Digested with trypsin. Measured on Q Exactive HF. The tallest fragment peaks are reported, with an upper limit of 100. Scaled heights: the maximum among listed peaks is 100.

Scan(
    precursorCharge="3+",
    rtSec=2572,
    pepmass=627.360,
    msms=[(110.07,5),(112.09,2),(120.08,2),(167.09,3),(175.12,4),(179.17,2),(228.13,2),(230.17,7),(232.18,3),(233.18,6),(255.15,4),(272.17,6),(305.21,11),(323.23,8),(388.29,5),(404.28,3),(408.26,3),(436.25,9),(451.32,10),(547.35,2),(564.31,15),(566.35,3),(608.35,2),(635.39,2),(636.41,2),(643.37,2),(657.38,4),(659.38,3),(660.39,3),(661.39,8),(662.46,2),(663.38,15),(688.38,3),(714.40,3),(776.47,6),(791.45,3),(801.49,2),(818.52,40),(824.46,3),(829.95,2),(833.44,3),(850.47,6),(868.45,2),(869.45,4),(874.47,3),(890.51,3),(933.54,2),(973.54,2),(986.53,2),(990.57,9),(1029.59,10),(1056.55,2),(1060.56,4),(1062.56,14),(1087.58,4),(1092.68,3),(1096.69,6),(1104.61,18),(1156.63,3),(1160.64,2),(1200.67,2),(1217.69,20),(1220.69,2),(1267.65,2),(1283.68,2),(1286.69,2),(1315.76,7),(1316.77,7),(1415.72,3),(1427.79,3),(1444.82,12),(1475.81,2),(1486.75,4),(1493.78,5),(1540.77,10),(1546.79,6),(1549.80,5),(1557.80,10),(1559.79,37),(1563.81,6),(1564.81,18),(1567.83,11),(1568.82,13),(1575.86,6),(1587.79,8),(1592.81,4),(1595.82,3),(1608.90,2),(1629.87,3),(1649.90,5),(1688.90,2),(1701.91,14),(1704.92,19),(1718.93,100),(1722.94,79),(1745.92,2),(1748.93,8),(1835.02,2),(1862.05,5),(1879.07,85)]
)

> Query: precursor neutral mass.
M = (m/z − 1.00728) × 3 = 1879.058 Da.

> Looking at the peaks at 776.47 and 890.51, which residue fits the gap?
The step is 114.04; asparagine (N) has residue mass 114.04 and matches it.

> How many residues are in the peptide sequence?
12 residues in total.

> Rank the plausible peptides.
{"[TMTpro]-MQVLNGN[Deamidated]GGK[TMTpro]PR": "confident, 99%"}

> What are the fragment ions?
175.12 is y1 | 272.17 is y2 | 818.52 is y5 | 933.54 is y6 | 990.57 is y7 | 1104.61 is y8 | 1217.69 is y9 | 1316.77 is y10 | 1444.82 is y11 | 436.25 is b1 | 564.31 is b2 | 663.38 is b3 | 776.47 is b4 | 890.51 is b5 | 1062.56 is b7 | 1608.90 is b10 | 255.15 is y2-NH3 | 801.49 is y5-NH3 | 973.54 is y7-NH3 | 1087.58 is y8-NH3 | 1200.67 is y9-NH3 | 1427.79 is y11-NH3 | 714.40 is y11-NH3++ | 408.26 is a1 | 635.39 is a3 | 547.35 is int GGK[TMTpro] | 112.09 is imm. R-NH3 | 305.21 is tag ion